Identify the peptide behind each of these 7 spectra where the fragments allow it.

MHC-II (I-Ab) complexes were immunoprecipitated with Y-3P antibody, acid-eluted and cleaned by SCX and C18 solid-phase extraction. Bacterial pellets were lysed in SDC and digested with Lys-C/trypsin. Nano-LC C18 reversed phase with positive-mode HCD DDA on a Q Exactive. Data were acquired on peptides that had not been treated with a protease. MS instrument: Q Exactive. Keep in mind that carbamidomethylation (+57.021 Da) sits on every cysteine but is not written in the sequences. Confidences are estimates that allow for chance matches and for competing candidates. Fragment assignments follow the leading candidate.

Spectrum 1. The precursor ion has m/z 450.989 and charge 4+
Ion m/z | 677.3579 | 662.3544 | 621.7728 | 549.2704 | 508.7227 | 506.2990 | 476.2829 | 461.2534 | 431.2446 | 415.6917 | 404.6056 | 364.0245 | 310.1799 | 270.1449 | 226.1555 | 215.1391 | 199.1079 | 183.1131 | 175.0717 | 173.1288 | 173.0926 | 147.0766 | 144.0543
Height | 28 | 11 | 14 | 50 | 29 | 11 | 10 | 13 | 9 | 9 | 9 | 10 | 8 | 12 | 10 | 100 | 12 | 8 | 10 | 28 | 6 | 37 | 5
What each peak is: none made
Candidate: no peptide assigned

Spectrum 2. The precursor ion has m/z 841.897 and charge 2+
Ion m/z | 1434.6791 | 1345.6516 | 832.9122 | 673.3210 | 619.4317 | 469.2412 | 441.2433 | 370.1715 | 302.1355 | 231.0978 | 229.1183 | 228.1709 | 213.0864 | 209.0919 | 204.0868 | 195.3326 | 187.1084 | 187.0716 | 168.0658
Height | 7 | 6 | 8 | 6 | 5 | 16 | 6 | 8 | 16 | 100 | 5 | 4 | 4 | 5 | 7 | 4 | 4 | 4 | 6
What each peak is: none made
Candidate: no reliable match

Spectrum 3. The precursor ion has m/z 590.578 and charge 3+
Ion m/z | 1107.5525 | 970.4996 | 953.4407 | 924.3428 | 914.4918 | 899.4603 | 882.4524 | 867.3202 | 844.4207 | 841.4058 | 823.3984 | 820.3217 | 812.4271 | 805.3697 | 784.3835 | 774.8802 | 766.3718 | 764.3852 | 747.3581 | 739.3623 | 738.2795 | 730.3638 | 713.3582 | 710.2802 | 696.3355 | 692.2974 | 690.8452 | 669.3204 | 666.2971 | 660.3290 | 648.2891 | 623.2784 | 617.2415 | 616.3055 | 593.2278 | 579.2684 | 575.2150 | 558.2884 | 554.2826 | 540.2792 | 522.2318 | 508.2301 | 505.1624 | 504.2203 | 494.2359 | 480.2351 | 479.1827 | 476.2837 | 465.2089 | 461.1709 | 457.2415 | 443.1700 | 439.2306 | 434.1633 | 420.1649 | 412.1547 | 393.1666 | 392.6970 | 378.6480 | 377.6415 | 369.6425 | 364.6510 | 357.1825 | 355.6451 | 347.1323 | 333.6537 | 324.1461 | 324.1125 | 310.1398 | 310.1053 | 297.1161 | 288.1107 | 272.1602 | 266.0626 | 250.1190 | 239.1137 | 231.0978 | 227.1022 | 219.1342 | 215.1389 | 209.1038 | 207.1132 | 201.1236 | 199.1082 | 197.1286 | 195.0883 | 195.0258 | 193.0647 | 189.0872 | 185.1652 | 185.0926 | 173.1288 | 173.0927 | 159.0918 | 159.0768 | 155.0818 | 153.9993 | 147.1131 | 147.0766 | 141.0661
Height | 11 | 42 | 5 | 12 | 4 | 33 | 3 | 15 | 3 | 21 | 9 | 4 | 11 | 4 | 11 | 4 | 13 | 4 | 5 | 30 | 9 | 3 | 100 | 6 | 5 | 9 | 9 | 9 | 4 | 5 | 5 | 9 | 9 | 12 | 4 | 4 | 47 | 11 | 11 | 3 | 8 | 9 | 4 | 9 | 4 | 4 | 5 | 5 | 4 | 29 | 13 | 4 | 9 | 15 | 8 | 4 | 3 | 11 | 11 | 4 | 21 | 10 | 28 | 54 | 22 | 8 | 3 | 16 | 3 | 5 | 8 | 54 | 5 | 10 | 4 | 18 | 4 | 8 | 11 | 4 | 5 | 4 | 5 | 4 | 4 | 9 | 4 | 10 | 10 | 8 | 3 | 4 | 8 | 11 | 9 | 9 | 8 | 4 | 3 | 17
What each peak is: none made
Candidate: unidentified

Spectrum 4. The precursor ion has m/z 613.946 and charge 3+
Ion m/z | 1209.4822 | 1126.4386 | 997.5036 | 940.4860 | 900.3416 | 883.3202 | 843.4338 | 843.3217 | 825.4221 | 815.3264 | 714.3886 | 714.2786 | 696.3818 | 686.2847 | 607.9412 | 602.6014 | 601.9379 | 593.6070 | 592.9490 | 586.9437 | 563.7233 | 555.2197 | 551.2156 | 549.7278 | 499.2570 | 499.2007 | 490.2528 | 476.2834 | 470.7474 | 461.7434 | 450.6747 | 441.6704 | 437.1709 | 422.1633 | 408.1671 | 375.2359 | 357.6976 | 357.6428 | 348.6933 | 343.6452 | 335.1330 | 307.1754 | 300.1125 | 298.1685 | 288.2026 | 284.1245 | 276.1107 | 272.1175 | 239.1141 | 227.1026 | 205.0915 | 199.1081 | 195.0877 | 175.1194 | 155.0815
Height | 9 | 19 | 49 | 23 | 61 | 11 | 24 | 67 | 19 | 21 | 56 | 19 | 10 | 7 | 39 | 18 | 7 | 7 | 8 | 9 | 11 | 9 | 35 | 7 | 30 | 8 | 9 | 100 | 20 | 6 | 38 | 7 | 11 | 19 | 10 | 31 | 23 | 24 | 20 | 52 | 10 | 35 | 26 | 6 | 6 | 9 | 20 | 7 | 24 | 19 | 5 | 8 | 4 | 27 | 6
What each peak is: y9-H2O++ (461.7434), y9++ (470.7474), y10-H2O++ (490.2528), y10++ (499.2570), p-H2O+++ (607.9412), y8-H2O+ (825.4221), y8+ (843.4338), y9+ (940.4860), y10+ (997.5036)
Candidate: NGGGGGGGAGSGGGPGAEPDLKN (confidence 60%)

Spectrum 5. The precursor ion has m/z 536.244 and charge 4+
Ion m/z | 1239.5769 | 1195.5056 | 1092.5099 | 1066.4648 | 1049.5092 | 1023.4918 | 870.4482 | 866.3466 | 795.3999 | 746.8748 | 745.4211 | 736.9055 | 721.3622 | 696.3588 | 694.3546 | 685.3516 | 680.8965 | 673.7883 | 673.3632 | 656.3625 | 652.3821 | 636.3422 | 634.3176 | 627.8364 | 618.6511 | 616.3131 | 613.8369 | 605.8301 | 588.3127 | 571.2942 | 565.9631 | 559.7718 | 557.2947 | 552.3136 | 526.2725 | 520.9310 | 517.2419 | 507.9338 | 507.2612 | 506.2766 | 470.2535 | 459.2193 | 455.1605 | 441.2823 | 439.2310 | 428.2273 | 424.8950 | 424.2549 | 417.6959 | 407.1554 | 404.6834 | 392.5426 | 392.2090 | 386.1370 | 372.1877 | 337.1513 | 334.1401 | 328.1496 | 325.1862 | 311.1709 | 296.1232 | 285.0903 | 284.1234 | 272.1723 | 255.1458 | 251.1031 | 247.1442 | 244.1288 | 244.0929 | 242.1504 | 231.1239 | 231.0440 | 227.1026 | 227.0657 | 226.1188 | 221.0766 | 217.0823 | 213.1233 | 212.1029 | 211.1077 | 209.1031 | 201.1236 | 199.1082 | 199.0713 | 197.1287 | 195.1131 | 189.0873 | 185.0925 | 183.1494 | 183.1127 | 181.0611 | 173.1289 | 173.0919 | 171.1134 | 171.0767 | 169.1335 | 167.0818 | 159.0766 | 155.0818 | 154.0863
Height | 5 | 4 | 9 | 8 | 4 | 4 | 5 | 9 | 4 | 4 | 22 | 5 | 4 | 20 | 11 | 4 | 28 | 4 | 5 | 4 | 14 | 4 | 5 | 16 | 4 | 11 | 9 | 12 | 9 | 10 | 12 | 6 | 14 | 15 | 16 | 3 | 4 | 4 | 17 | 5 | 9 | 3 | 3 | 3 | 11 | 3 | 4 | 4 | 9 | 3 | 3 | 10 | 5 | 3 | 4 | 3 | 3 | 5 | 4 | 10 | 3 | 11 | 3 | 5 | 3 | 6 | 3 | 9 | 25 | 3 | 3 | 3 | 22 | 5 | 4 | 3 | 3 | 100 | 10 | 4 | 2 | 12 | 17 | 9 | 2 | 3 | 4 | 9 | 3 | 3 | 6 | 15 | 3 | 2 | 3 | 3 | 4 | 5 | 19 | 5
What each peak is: none made
Candidate: no confident match

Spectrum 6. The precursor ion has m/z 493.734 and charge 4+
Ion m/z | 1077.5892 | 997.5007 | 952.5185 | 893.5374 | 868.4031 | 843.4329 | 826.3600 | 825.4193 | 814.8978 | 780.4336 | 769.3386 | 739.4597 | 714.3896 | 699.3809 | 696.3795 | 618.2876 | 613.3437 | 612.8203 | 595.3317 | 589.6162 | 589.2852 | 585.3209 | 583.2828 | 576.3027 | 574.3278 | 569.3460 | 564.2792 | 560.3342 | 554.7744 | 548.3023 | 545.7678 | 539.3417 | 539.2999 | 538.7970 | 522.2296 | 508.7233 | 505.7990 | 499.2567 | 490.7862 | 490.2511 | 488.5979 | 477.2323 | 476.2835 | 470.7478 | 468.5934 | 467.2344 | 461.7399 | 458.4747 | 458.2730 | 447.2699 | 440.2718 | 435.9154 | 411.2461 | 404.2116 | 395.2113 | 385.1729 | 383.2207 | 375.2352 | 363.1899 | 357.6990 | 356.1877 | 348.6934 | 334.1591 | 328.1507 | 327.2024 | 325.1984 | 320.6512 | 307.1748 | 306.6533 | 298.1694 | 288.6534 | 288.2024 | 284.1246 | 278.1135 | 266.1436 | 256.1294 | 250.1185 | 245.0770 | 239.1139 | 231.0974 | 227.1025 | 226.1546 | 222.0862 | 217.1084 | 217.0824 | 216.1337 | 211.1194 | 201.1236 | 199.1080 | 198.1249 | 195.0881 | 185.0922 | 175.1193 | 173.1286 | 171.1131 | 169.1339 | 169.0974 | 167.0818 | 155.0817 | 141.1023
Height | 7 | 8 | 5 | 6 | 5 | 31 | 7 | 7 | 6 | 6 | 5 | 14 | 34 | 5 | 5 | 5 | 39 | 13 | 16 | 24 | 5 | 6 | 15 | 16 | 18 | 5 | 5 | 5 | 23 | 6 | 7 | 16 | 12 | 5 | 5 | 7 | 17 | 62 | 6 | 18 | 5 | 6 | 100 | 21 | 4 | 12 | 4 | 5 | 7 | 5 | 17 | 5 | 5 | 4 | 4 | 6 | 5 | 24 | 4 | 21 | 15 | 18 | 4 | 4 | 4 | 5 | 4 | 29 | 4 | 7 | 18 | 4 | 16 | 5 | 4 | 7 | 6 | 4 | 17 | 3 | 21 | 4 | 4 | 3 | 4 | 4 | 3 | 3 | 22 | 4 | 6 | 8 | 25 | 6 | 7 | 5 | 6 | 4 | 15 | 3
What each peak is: none made
Candidate: unknown

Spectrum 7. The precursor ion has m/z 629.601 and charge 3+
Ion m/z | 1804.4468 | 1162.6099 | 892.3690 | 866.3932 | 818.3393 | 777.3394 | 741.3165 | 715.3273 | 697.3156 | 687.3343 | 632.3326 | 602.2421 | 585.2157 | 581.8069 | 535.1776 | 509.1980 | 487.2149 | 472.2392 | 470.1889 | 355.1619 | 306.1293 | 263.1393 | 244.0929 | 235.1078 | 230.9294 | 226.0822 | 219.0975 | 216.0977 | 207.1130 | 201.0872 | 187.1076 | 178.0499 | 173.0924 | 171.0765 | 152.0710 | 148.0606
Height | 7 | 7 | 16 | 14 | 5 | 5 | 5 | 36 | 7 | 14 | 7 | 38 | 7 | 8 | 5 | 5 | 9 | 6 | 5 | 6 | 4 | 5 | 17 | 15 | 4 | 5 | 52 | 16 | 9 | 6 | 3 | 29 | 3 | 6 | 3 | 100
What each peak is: y1+ (148.0606), y2-H2O+ (201.0872), int. FS-CO (207.1130), a2+ (216.0977), y2+ (219.0975), b2-H2O+ (226.0822), int. FS (235.1078), b2+ (244.0929), y3+ (306.1293)
Candidate: ENDRSLLDFSDSDSSAE (confidence 90%)
Molecular formula: C75H115N21O36
Share of listed intensity explained: 46%
Bond coverage: 4 of 16
Order taken from the database: E1-N2, D3-S14